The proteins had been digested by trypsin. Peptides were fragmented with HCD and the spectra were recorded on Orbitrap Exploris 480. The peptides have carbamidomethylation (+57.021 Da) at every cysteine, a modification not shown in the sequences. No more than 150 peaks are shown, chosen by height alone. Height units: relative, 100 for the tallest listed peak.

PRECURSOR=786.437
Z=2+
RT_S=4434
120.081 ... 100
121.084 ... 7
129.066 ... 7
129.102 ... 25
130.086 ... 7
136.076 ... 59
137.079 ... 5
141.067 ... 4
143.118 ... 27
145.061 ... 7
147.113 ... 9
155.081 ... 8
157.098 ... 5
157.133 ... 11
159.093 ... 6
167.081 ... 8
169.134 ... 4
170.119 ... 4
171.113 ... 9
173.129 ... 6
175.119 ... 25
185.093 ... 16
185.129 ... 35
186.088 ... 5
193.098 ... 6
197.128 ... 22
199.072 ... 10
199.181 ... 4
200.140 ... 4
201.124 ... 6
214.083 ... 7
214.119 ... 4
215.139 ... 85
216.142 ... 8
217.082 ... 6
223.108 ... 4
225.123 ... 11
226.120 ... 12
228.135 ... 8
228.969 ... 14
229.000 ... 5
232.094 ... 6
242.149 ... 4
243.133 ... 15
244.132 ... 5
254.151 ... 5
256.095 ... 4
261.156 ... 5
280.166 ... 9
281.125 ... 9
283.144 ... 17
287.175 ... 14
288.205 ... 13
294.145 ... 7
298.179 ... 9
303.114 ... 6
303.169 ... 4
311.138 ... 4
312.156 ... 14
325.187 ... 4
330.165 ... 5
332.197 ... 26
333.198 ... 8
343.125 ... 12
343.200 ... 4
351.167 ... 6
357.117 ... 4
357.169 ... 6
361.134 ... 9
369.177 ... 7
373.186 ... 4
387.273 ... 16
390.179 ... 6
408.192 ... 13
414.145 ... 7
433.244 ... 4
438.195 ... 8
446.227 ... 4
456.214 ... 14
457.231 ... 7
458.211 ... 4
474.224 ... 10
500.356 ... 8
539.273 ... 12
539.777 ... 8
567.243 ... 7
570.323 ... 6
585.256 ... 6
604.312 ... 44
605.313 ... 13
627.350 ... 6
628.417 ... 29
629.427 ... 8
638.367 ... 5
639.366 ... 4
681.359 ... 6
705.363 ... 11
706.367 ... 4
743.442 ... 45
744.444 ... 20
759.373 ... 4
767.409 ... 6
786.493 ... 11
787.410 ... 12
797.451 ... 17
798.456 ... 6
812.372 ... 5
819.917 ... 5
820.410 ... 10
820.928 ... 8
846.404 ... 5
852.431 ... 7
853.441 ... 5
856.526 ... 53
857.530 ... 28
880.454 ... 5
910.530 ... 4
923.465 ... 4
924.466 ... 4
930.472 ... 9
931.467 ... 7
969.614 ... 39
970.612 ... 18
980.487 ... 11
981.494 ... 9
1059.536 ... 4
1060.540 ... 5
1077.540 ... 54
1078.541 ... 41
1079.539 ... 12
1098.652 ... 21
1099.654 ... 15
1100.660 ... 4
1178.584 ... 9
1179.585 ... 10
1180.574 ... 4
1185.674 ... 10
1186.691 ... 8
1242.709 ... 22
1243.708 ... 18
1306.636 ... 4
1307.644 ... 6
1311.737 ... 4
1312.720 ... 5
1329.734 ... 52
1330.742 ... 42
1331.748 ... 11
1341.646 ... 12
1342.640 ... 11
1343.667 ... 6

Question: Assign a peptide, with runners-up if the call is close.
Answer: EISGSELLDQIVLR
Confidence: 99%

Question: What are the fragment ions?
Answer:
| m/z | ion |
|---|---|
| 175.12 | y(1)+ |
| 214.08 | SGS-H2O internal |
| 215.14 | a(2)+ |
| 216.14 | a(2)+ M+1 |
| 225.12 | b(2)-H2O+ |
| 232.09 | SGS internal |
| 243.13 | b(2)+ |
| 288.21 | y(2)+ |
| 312.16 | b(3)-H2O+ |
| 330.17 | b(3)+ |
| 361.13 | SGSE internal |
| 369.18 | b(4)-H2O+ |
| 387.27 | y(3)+ |
| 446.23 | a(5)+ |
| 456.21 | b(5)-H2O+ |
| 474.22 | b(5)+ |
| 500.36 | y(4)+ |
| 585.26 | b(6)-H2O+ |
| 628.42 | y(5)+ |
| 743.44 | y(6)+ |
| 744.44 | y(6)+ M+1 |
| 856.53 | y(7)+ |
| 857.53 | y(7)+ M+1 |
| 969.61 | y(8)+ |
| 970.61 | y(8)+ M+1 |
| 1098.65 | y(9)+ |
| 1099.65 | y(9)+ M+1 |
| 1100.66 | y(9)+ M+2 |
| 1185.67 | y(10)+ |
| 1242.71 | y(11)+ |
| 1243.71 | y(11)+ M+1 |
| 1311.74 | y(12)-H2O+ |
| 1312.72 | y(12)-NH3+ |
| 1329.73 | y(12)+ |
| 1330.74 | y(12)+ M+1 |
| 1331.75 | y(12)+ M+2 |

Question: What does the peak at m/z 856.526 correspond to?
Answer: The peak at m/z 856.526 is the ion y(7)+, which here means the last 7 residues (LDQIVLR), charge 1+.

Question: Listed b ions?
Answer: b2, b3 and b5.

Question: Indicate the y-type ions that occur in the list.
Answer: y1, y2, y3, y4, y5, y6, y7, y8, y9, y10, y11 and y12.